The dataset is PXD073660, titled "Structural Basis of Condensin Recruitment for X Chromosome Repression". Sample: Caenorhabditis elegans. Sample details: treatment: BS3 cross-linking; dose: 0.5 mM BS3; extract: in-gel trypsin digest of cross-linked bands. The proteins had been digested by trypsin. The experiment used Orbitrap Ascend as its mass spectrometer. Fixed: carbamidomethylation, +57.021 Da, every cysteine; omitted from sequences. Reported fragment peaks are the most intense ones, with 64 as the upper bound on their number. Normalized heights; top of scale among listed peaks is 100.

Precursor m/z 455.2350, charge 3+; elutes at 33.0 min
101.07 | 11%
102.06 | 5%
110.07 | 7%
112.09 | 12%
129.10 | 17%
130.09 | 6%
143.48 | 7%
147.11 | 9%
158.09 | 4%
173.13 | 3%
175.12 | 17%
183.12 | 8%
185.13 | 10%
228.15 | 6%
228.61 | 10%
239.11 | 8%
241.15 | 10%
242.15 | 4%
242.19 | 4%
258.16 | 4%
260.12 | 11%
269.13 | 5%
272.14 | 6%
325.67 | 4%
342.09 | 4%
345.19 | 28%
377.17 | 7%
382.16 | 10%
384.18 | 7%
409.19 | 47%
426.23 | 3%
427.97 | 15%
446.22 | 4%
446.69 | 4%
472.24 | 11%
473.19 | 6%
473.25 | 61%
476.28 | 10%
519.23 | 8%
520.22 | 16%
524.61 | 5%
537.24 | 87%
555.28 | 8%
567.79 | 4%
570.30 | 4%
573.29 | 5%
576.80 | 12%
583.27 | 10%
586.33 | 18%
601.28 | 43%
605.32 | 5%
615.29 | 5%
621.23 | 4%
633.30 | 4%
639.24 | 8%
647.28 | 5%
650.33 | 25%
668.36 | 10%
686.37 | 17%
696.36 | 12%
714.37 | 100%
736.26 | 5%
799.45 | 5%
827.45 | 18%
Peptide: KLS(fo)DELLQSM(ox)R (confidence 0.85)
Calculated mass: 1362.6813 Da | Error: +1.4 ppm | Bond coverage: 7 of 10 | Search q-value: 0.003 | Source protein: Chromosome condensation protein dpy-27 (dpy-27, P48996) | Species: Caenorhabditis elegans | Precursor neutral mass: 1362.683 Da | Order taken from the database: K1-L2, S3-D4, S9-M10
Interpreted peaks: y(1) (175.12) | y(3) (409.19) | y(4) (537.24) | y(4)^2 (269.13) | y(5) (650.33) | y(5)^2 (325.67) | b(2) (242.19) | b(4) (472.24) | b(5) (601.28) | b(6) (714.37) | b(7) (827.45) | y(1)-NH3 (158.09) | y(2)-CH4SO (258.16) | y(3)-CH4SO (345.19) | y(4)-CH4SO (473.25) | y(4)-H2O (519.23) | y(4)-NH3 (520.22) | y(4)-H2O^2 (260.12) | y(5)-CH4SO (586.33) | y(5)-NH3 (633.30) | b(5)-H2O (583.27) | b(6)-H2O (696.36) | a(5) (573.29) | a(6) (686.37) | a(7) (799.45) | internal LQ (242.15) | internal LS(fo)DE (473.19) | imm(Q) (101.07) | imm(E) (102.06) | imm(R-NH3) (112.09)